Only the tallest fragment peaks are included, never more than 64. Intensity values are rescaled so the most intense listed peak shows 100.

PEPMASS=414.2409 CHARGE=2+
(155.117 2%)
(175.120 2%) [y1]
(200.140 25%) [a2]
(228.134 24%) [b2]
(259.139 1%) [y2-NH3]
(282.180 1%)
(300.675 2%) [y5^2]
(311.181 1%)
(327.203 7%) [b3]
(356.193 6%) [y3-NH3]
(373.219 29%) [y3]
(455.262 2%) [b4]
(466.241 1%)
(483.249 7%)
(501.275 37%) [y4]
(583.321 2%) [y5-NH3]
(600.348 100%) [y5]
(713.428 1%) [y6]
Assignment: (+57.02)-GLVQPTR - 85%
Modifications: carbamidomethylation on the N-terminus; Precursor mass error: +1.4 ppm; Backbone bonds with an ion: 5 of 6; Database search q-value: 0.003; Observed mass: 826.467 Da; Residues the ladder does not order: P5-T6

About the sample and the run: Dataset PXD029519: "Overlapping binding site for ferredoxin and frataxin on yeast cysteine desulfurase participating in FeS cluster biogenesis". The study covers Escherichia coli and Saccharomyces cerevisiae. Purified yeast iron-sulfur cluster assembly proteins produced in E. coli were analysed by in-gel digestion and LC-MS/MS. The run confirms the presence of E. coli acyl carrier protein in the NIA complex preparation and identifies degradation products of the Yah1-GST fusion protein. SDS-PAGE gel bands, reduction and alkylation, in-gel trypsin digestion, C18 StageTip desalting; microLC (C18, 28 min gradient) on TripleTOF 5600+, data-dependent acquisition. Sample conditions: extract: in-gel trypsin digest. The proteins underwent trypsin digestion. The peptides were measured on TripleTOF 5600.